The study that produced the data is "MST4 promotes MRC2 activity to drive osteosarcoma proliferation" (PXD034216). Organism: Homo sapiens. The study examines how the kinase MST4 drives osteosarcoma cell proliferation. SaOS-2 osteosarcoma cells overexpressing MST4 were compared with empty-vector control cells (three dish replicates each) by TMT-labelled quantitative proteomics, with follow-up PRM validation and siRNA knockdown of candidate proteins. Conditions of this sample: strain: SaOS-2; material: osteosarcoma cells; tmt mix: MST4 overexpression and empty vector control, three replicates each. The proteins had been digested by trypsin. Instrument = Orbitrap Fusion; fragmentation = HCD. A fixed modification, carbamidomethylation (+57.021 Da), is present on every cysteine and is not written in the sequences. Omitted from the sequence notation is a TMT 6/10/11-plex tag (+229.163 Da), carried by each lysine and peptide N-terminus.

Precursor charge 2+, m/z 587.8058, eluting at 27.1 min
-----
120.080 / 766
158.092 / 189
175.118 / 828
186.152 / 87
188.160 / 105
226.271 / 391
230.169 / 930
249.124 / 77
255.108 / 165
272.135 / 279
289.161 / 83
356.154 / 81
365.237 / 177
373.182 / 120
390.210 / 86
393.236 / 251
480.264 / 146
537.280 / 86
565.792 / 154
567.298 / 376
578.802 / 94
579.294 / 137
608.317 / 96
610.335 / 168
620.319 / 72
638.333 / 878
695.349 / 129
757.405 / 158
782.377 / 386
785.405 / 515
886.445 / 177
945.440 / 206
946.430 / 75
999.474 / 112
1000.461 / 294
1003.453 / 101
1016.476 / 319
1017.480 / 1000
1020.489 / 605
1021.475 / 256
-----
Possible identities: {"YSSAFTNR": 0.99}
Mods: only the fixed ones; Elemental formula: C49[13C]4H80N13[15N]O16; Theoretical neutral mass: 1173.5981 Da; Explained intensity: 63%; Cleavages seen: 7 of 7; Stretches of unproven order: none
What each peak is: 120.080 -> Imm-F, 158.092 -> y1-17, 175.118 -> y1, 230.169 -> intact tag, 249.124 -> internal-FT, 272.135 -> y2-17, 289.161 -> y2, 365.237 -> a1, 373.182 -> y3-17, 390.210 -> y3, 393.236 -> b1, 480.264 -> b2, 537.280 -> y4, 567.298 -> b3, 578.802 -> precursor-18^2, 579.294 -> precursor-17^2, 608.317 -> y5, 620.319 -> b4-18, 638.333 -> b4, 695.349 -> y6, 757.405 -> a5, 782.377 -> y7, 785.405 -> b5, 886.445 -> b6